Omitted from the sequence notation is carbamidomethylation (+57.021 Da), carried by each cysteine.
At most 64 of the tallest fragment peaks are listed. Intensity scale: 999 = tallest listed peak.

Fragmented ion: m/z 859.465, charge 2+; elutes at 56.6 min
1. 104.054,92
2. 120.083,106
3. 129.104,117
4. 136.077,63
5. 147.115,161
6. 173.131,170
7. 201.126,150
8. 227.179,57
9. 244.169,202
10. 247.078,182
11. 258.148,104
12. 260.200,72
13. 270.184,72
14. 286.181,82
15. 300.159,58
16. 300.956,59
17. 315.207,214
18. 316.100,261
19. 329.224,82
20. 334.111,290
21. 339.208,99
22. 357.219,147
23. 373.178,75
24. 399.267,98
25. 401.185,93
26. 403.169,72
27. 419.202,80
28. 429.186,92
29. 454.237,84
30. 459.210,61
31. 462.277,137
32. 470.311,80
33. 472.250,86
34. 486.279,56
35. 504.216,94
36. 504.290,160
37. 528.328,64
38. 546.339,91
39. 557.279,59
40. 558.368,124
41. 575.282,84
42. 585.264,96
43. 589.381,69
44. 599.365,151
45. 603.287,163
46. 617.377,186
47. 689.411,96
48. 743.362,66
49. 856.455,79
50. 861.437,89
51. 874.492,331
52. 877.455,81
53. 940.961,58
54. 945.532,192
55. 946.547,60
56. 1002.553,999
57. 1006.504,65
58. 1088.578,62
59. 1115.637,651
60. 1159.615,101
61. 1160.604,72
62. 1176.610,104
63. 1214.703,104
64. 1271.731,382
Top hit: MDSIGVIGAGQMGGALLK (99%)
Modifications: none
Bonds covered: 12 of 17
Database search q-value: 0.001
From protein: Pyrroline-5-carboxylate reductase (proC, A0AAW9JUV1)
Protein positions: 7-24
Protein's organism: Carnobacterium maltaromaticum
Observed mass: 1716.915 Da
Specificity: one end was not made by the enzyme
Order not fixed by the main ion series: M1-D2, G10-Q11, G13-L16
Assigned peaks: {"1002.553": "y11", "1115.637": "y12", "1271.731": "y14", "874.492": "y9", "334.111": "b3", "316.100": "b3-H2O", "945.532": "y10", "247.078": "b2", "173.131": "int SI-CO", "603.287": "b6", "147.115": "y1", "201.126": "int SI", "357.219": "int SIGV", "558.368": "y6", "129.104": "y1-H2O", "258.148": "int SIG", "1214.703": "y13", "689.411": "y7", "504.216": "b5", "104.054": "immonium M", "429.186": "b4-H2O", "373.178": "int DSIG", "260.200": "y2", "270.184": "int IGV", "227.179": "int LL"}

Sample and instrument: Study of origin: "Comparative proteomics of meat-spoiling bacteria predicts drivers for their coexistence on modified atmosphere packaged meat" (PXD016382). Sample details: material: bacterial cells; medium: meat simulation medium; time: exponential growth phase. Digestion enzyme: trypsin. Spectra were acquired by HCD fragmentation; the instrument was Q Exactive HF-X.